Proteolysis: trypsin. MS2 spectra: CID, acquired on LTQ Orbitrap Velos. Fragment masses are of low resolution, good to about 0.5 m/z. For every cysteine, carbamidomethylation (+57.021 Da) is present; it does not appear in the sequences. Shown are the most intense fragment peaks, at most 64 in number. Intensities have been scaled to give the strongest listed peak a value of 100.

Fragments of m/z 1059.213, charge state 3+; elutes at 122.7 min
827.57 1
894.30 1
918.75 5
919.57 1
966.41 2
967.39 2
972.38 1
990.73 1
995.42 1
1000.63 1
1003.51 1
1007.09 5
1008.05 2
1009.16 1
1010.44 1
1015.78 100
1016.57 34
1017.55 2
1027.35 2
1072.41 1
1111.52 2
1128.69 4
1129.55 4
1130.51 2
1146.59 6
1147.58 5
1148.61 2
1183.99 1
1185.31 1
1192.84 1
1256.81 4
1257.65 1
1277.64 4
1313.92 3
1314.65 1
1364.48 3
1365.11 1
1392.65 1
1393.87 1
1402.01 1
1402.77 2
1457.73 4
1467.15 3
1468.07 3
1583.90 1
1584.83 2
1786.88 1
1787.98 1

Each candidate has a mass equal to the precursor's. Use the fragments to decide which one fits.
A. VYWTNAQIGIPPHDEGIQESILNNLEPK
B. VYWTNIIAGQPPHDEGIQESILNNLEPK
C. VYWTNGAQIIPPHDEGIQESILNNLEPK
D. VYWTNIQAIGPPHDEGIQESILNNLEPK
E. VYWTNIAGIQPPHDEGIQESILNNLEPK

Choice C (VYWTNGAQIIPPHDEGIQESILNNLEPK). Per candidate, the matched b and y ions number 15 for A, 14 for B, 17 for C, 14 for D and 14 for E.

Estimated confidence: near certain, 99%
Annotation: y16++ at 918.75; y18++ at 1015.78; y9 at 1027.35; b10-NH3 at 1129.55; b10-NH3 M+1 at 1130.51; b10 at 1146.59; b10 M+1 at 1147.58; y23++ at 1256.81; y24++ at 1313.92; y25++ at 1364.48; b26++ at 1467.15